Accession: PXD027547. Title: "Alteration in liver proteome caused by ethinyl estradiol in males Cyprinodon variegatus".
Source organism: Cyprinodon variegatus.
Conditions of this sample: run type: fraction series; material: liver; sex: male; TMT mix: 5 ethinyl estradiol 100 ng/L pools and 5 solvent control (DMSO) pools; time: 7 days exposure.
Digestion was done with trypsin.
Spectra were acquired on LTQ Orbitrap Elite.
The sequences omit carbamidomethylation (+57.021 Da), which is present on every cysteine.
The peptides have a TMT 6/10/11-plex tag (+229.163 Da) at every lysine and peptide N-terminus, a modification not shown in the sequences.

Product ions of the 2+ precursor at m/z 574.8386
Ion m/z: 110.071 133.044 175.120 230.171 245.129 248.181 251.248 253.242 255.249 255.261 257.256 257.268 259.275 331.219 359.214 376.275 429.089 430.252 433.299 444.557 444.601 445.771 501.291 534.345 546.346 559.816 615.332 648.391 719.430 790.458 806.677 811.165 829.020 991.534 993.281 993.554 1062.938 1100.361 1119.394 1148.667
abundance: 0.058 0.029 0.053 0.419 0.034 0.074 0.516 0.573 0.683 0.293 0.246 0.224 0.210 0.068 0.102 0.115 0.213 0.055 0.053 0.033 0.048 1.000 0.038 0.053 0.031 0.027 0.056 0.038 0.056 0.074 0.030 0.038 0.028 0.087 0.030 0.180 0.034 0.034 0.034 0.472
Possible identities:
1. EAANTGK | very likely
Modifications: only the fixed ones
Elemental formula: C43[13C]8H87N11[15N]2O16
Mass error: +2.1 ppm
Share of listed intensity explained: 25%
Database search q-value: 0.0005
Fragment ions:
mz,ion
230.171,whole tag
331.219,a1
359.214,b1
376.275,y1
430.252,b2
433.299,y2
501.291,b3
534.345,y3
615.332,b4
648.391,y4
719.430,y5
790.458,y6
1148.667,parent